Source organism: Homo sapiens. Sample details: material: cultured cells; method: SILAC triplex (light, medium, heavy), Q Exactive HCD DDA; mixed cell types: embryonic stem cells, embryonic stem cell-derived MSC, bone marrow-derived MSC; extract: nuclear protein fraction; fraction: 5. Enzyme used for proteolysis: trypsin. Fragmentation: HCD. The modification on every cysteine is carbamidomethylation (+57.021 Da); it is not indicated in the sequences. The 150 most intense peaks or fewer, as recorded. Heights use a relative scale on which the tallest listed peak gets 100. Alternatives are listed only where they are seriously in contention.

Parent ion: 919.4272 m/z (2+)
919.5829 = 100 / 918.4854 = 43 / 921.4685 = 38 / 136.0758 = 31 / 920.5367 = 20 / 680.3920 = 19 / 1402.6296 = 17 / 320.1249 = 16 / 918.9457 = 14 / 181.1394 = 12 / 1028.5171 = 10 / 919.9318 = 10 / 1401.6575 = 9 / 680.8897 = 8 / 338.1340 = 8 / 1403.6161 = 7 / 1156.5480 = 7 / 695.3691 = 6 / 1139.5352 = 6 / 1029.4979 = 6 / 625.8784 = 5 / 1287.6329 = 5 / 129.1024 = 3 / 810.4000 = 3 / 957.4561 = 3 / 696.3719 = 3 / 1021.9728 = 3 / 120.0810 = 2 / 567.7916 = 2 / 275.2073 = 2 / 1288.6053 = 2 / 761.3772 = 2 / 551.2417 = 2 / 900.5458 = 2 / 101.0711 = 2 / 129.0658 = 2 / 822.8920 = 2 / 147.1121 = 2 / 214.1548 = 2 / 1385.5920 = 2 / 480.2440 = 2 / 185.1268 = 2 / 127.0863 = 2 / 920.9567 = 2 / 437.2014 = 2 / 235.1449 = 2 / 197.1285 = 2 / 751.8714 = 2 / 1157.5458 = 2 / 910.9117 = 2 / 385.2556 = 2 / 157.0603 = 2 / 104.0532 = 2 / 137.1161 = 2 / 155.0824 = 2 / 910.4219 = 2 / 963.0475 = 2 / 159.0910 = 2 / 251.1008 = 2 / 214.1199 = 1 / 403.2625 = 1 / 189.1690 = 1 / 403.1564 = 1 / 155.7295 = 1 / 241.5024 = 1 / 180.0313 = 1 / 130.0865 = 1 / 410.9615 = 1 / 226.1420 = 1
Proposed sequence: SSYVNMQAFDYEQKK
Conf.: confident
Not ruled out: n/a
Formula: C81H120N20O27S
Calculated mass: 1836.8352 Da
Precursor error: +2.5 ppm
Protein: Protein bicaudal C homolog 1 (BICC1, Q9H694)
Precursor neutral mass: 1836.840 Da
Order not shown by the fragments: S1-Y3, Y11-E12
Ions assigned:
* 136.0758 = imm Y
* 320.1249 = b3-H2O+
* 1028.5171 = y8+
* 1401.6575 = y11+
* 338.1340 = b3+
* 1156.5480 = y9+
* 695.3691 = y5+
* 1139.5352 = y9-NH3+
* 129.1024 = y1-H2O+
* 810.4000 = y6+
* 957.4561 = y7+
* 696.3719 = y5+ isotope
* 120.0810 = imm F
* 275.2073 = y2+
* 551.2417 = b5+
* 101.0711 = imm Q
* 147.1121 = y1+
* 437.2014 = b4+
* 1157.5458 = y9+ isotope
* 910.9117 = parent-NH3++
* 385.2556 = y3-H2O+
* 157.0603 = b2-H2O+
* 104.0532 = imm M
* 910.4219 = parent-H2O++
* 251.1008 = internal-SY
* 214.1199 = internal-VN
* 403.2625 = y3+
* 130.0865 = y1-NH3+